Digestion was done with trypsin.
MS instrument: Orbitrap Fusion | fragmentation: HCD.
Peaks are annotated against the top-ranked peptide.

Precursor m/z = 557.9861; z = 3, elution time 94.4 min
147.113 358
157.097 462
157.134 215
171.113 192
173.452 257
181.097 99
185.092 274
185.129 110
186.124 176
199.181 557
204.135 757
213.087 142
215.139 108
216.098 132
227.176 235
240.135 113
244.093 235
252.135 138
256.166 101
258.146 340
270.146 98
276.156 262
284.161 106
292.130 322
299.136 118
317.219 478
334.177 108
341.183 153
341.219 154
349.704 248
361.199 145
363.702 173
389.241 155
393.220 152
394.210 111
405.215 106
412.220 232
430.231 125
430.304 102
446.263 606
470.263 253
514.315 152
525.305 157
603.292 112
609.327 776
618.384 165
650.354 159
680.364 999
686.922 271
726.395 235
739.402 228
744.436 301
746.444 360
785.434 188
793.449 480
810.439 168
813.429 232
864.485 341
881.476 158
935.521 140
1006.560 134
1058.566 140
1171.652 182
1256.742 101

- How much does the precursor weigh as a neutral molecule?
  1670.936 Da, where the mass equals 3 times (m/z − 1.00728).

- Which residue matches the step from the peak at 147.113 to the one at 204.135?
  That is a gap of 57.022, so it matches glycine (G) (residue mass 57.021).

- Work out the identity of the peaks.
  147.11	y1
157.10	a2
185.09	b2
186.12	y2-H2O
204.14	y2
216.10	int(GAS)
317.22	y3
430.30	y4
514.32	int(FRPL)
603.29	b5
618.38	y6
686.92	y13++
726.40	b14-NH3++
744.44	y14++
746.44	y8
785.43	a7
813.43	b7

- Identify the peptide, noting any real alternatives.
  1. SPDFRPLIGASTIIGK - 99%
Likely interfering peptide: IINEPTAAALAYGLEK, 3+, precursor 558.64. Ions: b2 227.18, y2 276.16, b3 341.22, y3 389.24, y4 446.26, b4 470.26, y5 609.33, y6 680.36, b7 739.40, y7 793.45, b8 810.44, y8 864.49, b9 881.48, y9 935.52, y10 1006.56